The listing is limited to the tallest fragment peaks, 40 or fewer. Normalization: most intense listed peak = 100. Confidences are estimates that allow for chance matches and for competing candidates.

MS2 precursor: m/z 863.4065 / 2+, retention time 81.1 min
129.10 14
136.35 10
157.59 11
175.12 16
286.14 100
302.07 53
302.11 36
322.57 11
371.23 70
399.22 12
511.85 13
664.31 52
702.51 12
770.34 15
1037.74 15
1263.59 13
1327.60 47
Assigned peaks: {"286.14": "b3", "664.31": "y11^2+", "1327.60": "y11", "175.12": "y1", "770.34": "y6", "1263.59": "y11-CH4SO"}
Suggested sequence: IGDIPAEM[Oxidation]IEDDVHR (90%)
Elemental formula: C72H116N20O27S; Intensity explained: 48%; Cleavages seen: 4 of 14; Protein match: Trigger factor (tig, A0A3S6QQN0); Location: 302-316; Taxon: Liquorilactobacillus hordei; Observed mass: 1724.798 Da

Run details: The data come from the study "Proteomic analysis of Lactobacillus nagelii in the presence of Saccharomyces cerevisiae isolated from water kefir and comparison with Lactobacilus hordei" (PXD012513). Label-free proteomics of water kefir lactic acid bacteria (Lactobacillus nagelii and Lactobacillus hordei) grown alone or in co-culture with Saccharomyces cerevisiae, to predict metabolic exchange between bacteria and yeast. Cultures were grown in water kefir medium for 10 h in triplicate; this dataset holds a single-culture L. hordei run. Recorded for this sample: organism: Liquorilactobacillus hordei; strain: TMW 1.1822; material: whole culture cells; treatment: none (single culture); time: 10 hour; medium: water kefir medium. enzyme=trypsin. Fragmentation was carried out by HCD, with Q Exactive HF as the instrument.